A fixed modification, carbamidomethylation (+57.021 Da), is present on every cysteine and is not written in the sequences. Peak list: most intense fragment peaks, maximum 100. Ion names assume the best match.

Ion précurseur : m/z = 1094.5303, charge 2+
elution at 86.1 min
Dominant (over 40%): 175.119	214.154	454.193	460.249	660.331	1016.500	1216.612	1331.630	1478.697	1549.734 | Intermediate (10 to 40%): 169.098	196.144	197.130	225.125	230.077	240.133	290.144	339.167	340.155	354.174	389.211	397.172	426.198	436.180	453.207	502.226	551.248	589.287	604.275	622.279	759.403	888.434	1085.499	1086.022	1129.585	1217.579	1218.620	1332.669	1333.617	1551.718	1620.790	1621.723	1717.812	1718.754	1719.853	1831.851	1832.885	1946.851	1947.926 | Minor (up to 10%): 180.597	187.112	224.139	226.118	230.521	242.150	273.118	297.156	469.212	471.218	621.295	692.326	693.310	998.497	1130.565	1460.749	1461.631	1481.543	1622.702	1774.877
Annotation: 175.119 is y(1) +R, 290.144 is y(2) +D, 389.211 is y(3) +V, 460.249 is y(4) +A, 589.287 is y(5) +E, 660.331 is y(6) +A, 759.403 is y(7) +V, 888.434 is y(8) +E, 1016.500 is y(9) +Q, 1129.585 is y(10) +L, 1216.612 is y(11) +S, 1331.630 is y(12) +D, 1478.697 is y(13) +F, 1549.734 is y(14) +A, 1620.790 is y(15) +A, 1717.812 is y(16) +P, 1774.877 is y(17) +G, 1831.851 is y(18) +G, 242.150 is b(2) +QI, 471.218 is b(5) +DGG, 273.118 is y(2)-NH3, 998.497 is y(9)-H2O, 224.139 is b(2)-H2O, 225.125 is b(2)-NH3, 339.167 is b(3)-H2O, 340.155 is b(3)-NH3, 397.172 is b(4)-NH3, 453.207 is b(5)-H2O, 454.193 is b(5)-NH3, 551.248 is b(6)-NH3, 621.295 is b(7)-H2O, 622.279 is b(7)-NH3, 692.326 is b(8)-H2O, 693.310 is b(8)-NH3, 214.154 is a(2), 1086.022 is precursor-NH3^2, 169.098 is int PA, 226.118 is int GPA, 230.077 is int DGG, 240.133 is int PAA, 297.156 is int GPAA, 502.226 is int PAAFD
Sequence: QIDGGPAAFDSLQEVAEAVDR, secure, 99%
Mods: none
Calculated monoisotopic mass: 2187.0444 Da
Explained intensity: 72%
Bonds covered: 19 of 20
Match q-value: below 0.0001
Precursor neutral mass: 2187.046 Da

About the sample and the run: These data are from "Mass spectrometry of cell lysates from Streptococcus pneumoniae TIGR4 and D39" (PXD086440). Species listed for the study: Streptococcus pneumoniae TIGR4 and Streptococcus pneumoniae D39. The sample: strain: TIGR4; genotype: wild type; material: cell lysate; extract: size-exclusion fractions 4-5, >10 kDa, SDS-PAGE band. Protease used: trypsin. Spectra from Q Exactive HF.